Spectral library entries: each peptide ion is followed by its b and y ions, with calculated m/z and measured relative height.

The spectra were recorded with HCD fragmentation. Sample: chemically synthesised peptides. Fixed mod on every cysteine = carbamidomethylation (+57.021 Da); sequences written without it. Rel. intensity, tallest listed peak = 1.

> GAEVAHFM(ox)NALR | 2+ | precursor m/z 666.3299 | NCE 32
129.066/0.430[b2] 175.119/0.295[y1] 258.108/1.000[b3] 288.203/0.054[y2]
357.177/0.275[b4] 359.240/0.056[y3] 384.197/0.011[y6++] 428.214/0.145[b5]
452.727/0.574[y7++] 473.283/0.111[y4] 488.245/0.333[y8++] 522.732/0.022[b10++]
537.779/0.220[y9++] 565.273/0.250[b6] 602.301/0.118[y10++] 620.318/0.197[y5]
637.819/0.033[y11++] 712.341/0.128[b7] 767.387/0.453[y6] 859.377/0.021[b8]
904.446/0.463[y7] 973.420/0.029[b9] 975.483/0.424[y8] 1044.457/0.043[b10]
1074.551/0.079[y9] 1157.541/0.034[b11] 1203.594/0.014[y10]

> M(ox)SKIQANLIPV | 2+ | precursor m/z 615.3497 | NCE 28
215.139/1.000[y2] 235.075/0.004[b2] 328.223/0.013[y3] 338.178/0.003[b6++]
363.170/0.010[b3] 395.200/0.084[b7++] 451.742/0.075[b8++] 476.254/0.029[b4]
508.284/0.003[b9++] 604.312/0.020[b5] 675.349/0.022[b6] 789.392/0.067[b7]
902.476/0.121[b8] 1015.560/0.160[b9]

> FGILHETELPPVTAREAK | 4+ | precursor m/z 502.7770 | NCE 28
147.113/0.109[y1] 205.097/0.095[b2] 218.150/0.088[y2] 318.181/0.027[b3]
323.522/0.172[y9+++] 338.193/0.024[y6++] 349.187/0.018[b6++] 436.253/0.181[y8++]
464.232/0.052[b8++] 484.780/1.000[y9++] 520.774/0.055[b9++] 526.614/0.108[y14+++]
541.322/0.065[y10++] 564.309/0.160[y15+++] 568.324/0.065[b5] 569.301/0.035[b10++]
574.331/0.039[y5] 602.004/0.096[y16+++] 605.843/0.017[y11++] 621.011/0.688[y17+++]
656.367/0.063[y12++] 675.378/0.199[y6] 697.367/0.087[b6] 717.885/0.020[b13++]
720.888/0.080[y13++] 774.447/0.069[y7] 789.418/0.044[y14++] 871.500/0.255[y8]
927.457/0.126[b8] 968.552/0.064[y9] 1040.541/0.067[b9]

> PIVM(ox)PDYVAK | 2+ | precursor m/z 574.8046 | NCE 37
147.113/0.348[y1] 211.144/1.000[b2] 218.150/0.502[y2] 310.213/0.397[b3]
317.218/0.192[y3] 346.684/0.018[y6++] 420.202/0.026[y7++] 457.248/0.387[b4]
469.736/0.009[y8++] 480.282/0.363[y4] 526.278/0.008[y9++] 595.309/0.062[y5]
669.328/0.180[b6] 692.361/1.000[y6] 832.391/0.136[b7] 839.397/0.141[y7]
931.459/0.022[b8] 938.465/0.194[y8] 1051.549/0.046[y9]

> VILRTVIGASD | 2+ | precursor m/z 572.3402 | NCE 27
134.045/0.211[y1] 213.160/0.154[b2] 221.077/1.000[y2] 292.114/0.073[y3]
326.244/0.012[b3] 341.734/0.025[b6++] 349.135/0.135[y4] 398.276/0.017[b7++]
426.787/0.107[b8++] 462.219/0.109[y5] 462.305/0.067[b9++] 482.345/0.048[b4]
505.821/0.089[b10++] 583.393/0.034[b5] 682.461/0.245[b6] 795.545/0.569[b7]
818.437/0.047[y8] 852.567/0.314[b8] 923.604/0.773[b9] 931.521/0.293[y9]
1010.636/0.069[b10] 1044.605/0.018[y10]

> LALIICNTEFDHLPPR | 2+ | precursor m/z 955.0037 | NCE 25
175.119/0.039[y1] 185.128/0.087[b2] 272.172/0.032[y2] 298.213/0.355[b3]
369.224/1.000[y3] 411.297/0.257[b4] 482.309/0.081[y4] 524.381/0.061[b5]
619.367/0.085[y5] 684.411/0.020[b6] 693.317/0.024[y11++] 734.394/0.080[y6]
749.859/0.078[y12++] 806.401/0.138[y13++] 862.943/0.128[y14++] 881.463/0.066[y7]
898.462/0.023[y15++] 1010.505/0.054[y8] 1111.553/0.080[y9] 1225.596/0.114[y10]
1290.640/0.021[b11] 1385.627/0.263[y11] 1427.699/0.110[b12] 1498.711/0.208[y12]
1540.783/0.407[b13] 1611.795/0.024[y13]

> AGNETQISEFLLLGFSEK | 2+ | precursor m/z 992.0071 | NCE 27
363.187/0.274[y3] 567.277/0.722[y5] 601.258/0.177[b6] 680.361/0.438[y6]
793.445/0.201[y7] 906.529/0.286[y8] 1053.598/0.358[y9] 1269.672/1.000[y11]
1382.757/0.444[y12] 1510.815/0.210[y13] 1611.863/0.472[y14]

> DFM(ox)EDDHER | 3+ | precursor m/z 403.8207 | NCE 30
175.119/0.645[y1] 221.114/0.462[y3++] 263.103/0.192[b2] 278.627/0.640[y4++]
304.162/0.783[y2] 336.141/0.370[y5++] 400.662/0.501[y6++] 410.138/0.033[b3]
441.220/0.932[y3] 474.180/0.813[y7++] 547.714/0.035[y8++] 556.247/0.611[y4]
671.274/1.000[y5] 800.317/0.523[y6]

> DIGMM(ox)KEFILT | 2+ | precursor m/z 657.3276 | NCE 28
120.066/0.377[y1] 229.118/0.281[b2] 233.150/0.878[y2] 286.140/0.262[b3]
346.234/0.022[y3] 411.180/0.071[b7++] 417.180/0.052[b4] 484.714/0.247[b8++]
493.302/0.006[y4] 514.761/0.015[y8++] 541.256/0.194[b9++] 543.272/0.016[y9++]
564.216/0.101[b5] 597.799/0.055[b10++] 599.814/0.008[y10++] 692.311/0.034[b6]
750.440/0.046[y6] 821.353/0.176[b7] 897.475/0.070[y7] 968.422/0.671[b8]
1028.516/0.040[y8] 1081.506/1.000[b9] 1085.537/0.153[y9] 1194.590/0.075[b10]

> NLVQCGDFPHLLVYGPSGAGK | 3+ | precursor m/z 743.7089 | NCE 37
138.089/0.036[y3++] 147.113/0.097[y1] 204.134/0.295[y2] 228.134/1.000[b2]
258.642/0.007[y6++] 275.171/0.135[y3] 327.203/0.413[b3] 332.193/0.243[y4]
419.225/0.072[y5] 455.261/0.015[b4] 516.278/0.315[y6] 573.299/0.576[y7]
599.833/0.085[y12++] 648.359/0.077[y13++] 721.893/0.028[y14++] 736.362/0.478[y8]
807.917/0.028[y16++] 835.431/0.251[y9] 887.933/0.069[y17++] 948.515/0.257[y10]
951.962/0.008[y18++] 1001.496/0.018[y19++] 1061.599/0.148[y11] 1198.658/0.071[y12]
1295.711/0.144[y13] 1442.779/0.030[y14] 1557.806/0.009[y15] 1614.828/0.017[y16]
1774.858/0.008[y17]